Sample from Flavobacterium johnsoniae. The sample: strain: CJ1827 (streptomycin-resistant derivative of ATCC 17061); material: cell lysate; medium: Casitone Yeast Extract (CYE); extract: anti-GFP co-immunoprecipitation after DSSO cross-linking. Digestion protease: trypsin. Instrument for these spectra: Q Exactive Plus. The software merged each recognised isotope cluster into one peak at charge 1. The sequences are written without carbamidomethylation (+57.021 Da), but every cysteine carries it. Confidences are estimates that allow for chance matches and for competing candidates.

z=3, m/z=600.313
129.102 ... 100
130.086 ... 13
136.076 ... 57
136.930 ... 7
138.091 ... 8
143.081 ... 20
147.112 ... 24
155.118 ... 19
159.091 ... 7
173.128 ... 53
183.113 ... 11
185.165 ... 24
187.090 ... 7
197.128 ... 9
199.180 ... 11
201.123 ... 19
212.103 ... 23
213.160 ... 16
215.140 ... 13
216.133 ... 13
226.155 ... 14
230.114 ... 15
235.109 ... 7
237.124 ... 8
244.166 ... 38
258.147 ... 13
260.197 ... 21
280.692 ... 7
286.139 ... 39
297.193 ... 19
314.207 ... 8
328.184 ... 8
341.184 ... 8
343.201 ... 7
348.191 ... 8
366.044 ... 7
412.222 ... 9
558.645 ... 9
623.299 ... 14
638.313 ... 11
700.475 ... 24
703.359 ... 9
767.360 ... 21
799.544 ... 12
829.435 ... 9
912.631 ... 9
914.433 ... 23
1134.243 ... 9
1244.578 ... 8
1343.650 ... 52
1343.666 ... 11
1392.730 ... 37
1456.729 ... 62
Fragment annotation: y1 at 147.112, y6 at 638.313, y7 at 767.360, y8 at 914.433, y11 at 1244.578, y12 at 1343.650, y13 at 1456.729, b2 at 143.081, b3 at 230.114, b4 at 343.201, y1-H2O at 129.102, y1-NH3 at 130.086, y2-H2O at 216.133, y7-CH4SO at 703.359, y13-CH4SO at 1392.730, b3-H2O at 212.103, internal SIL at 314.207, internal LVD at 328.184
Putative peptide: AASILVDSKFESIM[+15.9949]GSK - 99%
Chemical formula: C78H131N19O27S | Theoretical neutral mass: 1797.9183 Da | Cleavages seen: 9 of 16 | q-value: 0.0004 | Source protein: Uncharacterized protein (SAMN05444388_101867, A0A1M5HHU3) | Position in protein: 59-75 | Protein's organism: Flavobacterium johnsoniae | Order not fixed by the main ion series: D7-K9, S12-S16